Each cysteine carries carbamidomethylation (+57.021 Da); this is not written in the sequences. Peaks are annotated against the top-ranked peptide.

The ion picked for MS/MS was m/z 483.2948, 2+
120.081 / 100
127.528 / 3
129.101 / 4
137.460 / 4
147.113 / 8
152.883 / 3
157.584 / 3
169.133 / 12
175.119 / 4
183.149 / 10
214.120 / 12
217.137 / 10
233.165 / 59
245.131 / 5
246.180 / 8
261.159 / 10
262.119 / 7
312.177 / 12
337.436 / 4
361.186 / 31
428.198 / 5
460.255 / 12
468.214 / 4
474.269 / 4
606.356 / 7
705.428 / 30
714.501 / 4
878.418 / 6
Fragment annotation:
imm. F	120.081
y1-H2O	129.101
y1	147.113
int. VN	214.120
a2	233.165
y2	246.180
b2	261.159
int. NF	262.119
int. VNF	361.186
int. VNFV	460.255
b4	474.269
y5	606.356
y6	705.428
Plausible peptides:
1) FIVNFVVK (0.98)
Modifications: none
Share of listed intensity explained: 77%
Bond coverage: 5 of 7
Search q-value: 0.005
Measured neutral mass: 964.575 Da

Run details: Proteins were subjected to digestion with trypsin. The mass spectrometer was Orbitrap Fusion. Fragment peaks have been charge-reduced to 1+ wherever their charge could be determined.